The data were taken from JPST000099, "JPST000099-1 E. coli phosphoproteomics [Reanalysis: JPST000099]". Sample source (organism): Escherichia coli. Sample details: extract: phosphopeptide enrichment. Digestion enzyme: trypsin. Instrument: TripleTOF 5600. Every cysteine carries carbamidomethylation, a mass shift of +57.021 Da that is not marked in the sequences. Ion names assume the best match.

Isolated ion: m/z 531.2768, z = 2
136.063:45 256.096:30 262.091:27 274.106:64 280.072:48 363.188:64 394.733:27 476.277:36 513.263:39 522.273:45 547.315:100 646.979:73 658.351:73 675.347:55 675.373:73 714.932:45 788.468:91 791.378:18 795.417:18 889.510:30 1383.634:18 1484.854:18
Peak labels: 256.096 = b3-H2O | 274.106 = b3 | 363.188 = y3 | 394.733 = y7 2+ | 476.277 = y4 | 522.273 = precursor-H2O 2+ | 547.315 = y5 | 658.351 = y6-NH3 | 675.373 = y6 | 788.468 = y7 | 889.510 = y8
Leading candidate: DGTLQALSEK - 0.99
PTMs: none; Calculated mass: 1060.5401 Da; Bond coverage: 6 of 9; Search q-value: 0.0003; Residues the ladder does not order: D1-G2, S8-K10